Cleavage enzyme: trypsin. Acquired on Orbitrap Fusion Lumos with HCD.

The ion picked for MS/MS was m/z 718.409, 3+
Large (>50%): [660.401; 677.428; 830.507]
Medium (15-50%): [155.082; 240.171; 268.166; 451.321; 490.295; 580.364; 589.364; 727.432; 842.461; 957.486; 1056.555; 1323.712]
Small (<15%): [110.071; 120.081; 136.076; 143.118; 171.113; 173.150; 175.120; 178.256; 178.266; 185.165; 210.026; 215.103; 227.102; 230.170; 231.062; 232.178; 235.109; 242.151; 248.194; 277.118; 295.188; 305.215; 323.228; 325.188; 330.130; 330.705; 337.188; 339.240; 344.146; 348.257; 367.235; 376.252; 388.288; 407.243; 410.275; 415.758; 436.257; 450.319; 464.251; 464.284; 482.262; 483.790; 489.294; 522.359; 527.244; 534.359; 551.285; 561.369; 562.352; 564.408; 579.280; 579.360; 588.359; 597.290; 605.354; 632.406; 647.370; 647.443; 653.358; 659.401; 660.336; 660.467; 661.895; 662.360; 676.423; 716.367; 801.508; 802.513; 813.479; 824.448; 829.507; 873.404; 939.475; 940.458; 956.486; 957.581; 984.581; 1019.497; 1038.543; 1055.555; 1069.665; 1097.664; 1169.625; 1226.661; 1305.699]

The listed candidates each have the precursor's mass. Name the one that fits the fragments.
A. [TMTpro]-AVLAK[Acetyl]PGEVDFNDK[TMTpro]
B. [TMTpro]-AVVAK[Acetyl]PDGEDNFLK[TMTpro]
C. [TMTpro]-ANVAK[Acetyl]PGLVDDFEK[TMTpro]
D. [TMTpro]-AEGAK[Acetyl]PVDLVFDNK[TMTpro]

The answer is C, [TMTpro]-ANVAK[Acetyl]PGLVDDFEK[TMTpro].

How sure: fairly confident
Assigned peaks: 451.321 = y1; 580.364 = y2; 727.432 = y3; 842.461 = y4; 957.486 = y5; 1056.555 = y6; 1226.661 = y8; 1323.712 = y9; 662.360 = y9++; 376.252 = b1; 490.295 = b2; 589.364 = b3; 660.401 = b4; 830.507 = b5; 415.758 = b5++; 464.284 = b6++; 984.581 = b7; 1097.664 = b8; 562.352 = y2-H2O; 824.448 = y4-H2O; 939.475 = y5-H2O; 940.458 = y5-NH3; 1038.543 = y6-H2O; 1305.699 = y9-H2O; 653.358 = y9-H2O++; 813.479 = b5-NH3; 407.243 = b5-NH3++; 483.790 = b7-H2O++; 348.257 = a1; 561.369 = a3; 632.406 = a4; 802.513 = a5; 1069.665 = a8; 155.082 = int PG; 171.113 = int VA; 215.103 = int VD; 231.062 = int DD; 240.171 = int K[Acetyl]P-CO; 242.151 = int AK[Acetyl]; 268.166 = int K[Acetyl]P; 277.118 = int FE; 325.188 = int K[Acetyl]PG; 330.130 = int VDD; 367.235 = int PGLV; 482.262 = int PGLVD; 597.290 = int PGLVDD; 120.081 = Imm-F; 143.118 = Imm-K(ac); 305.215 = whole tag